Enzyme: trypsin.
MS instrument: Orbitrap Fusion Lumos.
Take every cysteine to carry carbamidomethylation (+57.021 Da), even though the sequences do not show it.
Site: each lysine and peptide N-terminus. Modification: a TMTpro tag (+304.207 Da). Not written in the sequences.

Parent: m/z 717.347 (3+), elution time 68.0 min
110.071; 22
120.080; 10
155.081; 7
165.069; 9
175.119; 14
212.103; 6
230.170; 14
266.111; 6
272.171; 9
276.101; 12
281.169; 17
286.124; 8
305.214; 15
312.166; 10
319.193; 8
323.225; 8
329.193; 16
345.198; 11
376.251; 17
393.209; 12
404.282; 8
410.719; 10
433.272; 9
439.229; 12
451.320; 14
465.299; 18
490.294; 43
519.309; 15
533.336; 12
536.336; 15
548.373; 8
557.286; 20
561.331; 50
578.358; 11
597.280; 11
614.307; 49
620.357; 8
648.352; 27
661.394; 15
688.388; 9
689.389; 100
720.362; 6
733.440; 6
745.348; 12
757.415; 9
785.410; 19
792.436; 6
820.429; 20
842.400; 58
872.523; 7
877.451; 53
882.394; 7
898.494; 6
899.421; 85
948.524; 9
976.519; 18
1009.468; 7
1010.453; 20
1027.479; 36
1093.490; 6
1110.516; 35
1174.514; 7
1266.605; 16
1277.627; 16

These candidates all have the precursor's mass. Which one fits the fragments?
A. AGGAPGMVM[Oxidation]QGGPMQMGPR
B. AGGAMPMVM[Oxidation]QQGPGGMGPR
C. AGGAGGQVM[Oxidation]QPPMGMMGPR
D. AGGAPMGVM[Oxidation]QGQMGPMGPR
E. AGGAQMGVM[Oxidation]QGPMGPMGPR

E - AGGAQMGVM[Oxidation]QGPMGPMGPR. Series b and y, matched ions: 8 for A, 7 for B, 7 for C, 11 for D and 18 for E.

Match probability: 99%
Labelled peaks:
155.081: internal GP
175.119: y1
272.171: y2
276.101: internal M[Oxidation]Q
286.124: internal GPM
305.214: tag ion
312.166: y3-NH3
329.193: y3
376.251: b1
433.272: b2
490.294: b3
533.336: a4
557.286: y5
561.331: b4
597.280: y6-NH3
614.307: y6
661.394: a5
689.389: b5
745.348: y7
792.436: a6
820.429: b6
842.400: y8
877.451: b7
882.394: y9-NH3
899.421: y9
948.524: a8
976.519: b8
1010.453: y10-NH3
1027.479: y10
1110.516: y11-CH4SO
1174.514: y11
1266.605: y13-CH4SO